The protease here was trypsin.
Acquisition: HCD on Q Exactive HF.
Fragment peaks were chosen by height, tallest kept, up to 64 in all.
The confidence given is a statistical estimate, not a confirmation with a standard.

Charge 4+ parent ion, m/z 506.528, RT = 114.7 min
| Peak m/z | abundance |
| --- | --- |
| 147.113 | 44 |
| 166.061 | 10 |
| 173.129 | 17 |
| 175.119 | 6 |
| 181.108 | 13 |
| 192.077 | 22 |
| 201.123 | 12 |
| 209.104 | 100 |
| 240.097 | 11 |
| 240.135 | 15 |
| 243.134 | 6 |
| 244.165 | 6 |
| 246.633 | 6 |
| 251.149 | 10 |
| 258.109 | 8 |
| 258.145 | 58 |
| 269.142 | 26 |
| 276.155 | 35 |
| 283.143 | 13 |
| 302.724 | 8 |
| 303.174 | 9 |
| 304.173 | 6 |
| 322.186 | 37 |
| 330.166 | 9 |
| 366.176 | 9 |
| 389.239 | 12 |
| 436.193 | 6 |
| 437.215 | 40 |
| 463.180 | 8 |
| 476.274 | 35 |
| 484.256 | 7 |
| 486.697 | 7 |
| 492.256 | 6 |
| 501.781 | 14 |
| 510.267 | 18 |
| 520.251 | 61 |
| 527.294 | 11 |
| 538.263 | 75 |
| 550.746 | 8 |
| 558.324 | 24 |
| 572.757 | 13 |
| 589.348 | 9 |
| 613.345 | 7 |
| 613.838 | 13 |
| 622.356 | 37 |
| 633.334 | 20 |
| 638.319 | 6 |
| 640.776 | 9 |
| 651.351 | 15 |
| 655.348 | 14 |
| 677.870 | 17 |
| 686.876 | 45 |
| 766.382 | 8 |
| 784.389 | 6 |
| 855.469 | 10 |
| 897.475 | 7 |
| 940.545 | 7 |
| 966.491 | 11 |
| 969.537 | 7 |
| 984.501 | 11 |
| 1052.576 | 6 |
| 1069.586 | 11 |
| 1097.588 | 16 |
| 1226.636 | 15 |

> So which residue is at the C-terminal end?
The residue is lysine (K).

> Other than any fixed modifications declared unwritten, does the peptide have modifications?
Negative.

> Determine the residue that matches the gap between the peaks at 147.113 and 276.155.
The interval measures 129.042 and matches glutamate (E), residue mass 129.043.

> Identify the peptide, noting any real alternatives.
{"AHLDTIEQLREQISIEK": "99%"}

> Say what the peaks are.
147.113  y1
173.129  internal IS-CO
181.108  a2
201.123  internal IS
209.104  b2
240.097  internal EQ-H2O
243.134  internal IE
251.149  internal HL
258.109  internal EQ
258.145  y2-H2O
276.155  y2
304.173  b3-H2O
322.186  b3
330.166  internal LDT
366.176  internal HLD
389.239  y3
437.215  b4
476.274  y4
501.781  y8++
510.267  a5
520.251  b5-H2O
527.294  internal EQLR
538.263  b5
558.324  y9++
589.348  y5
613.345  y10-H2O++
613.838  y10-NH3++
622.356  y10++
633.334  b6-H2O
651.351  b6
677.870  y11-H2O++
686.876  y11++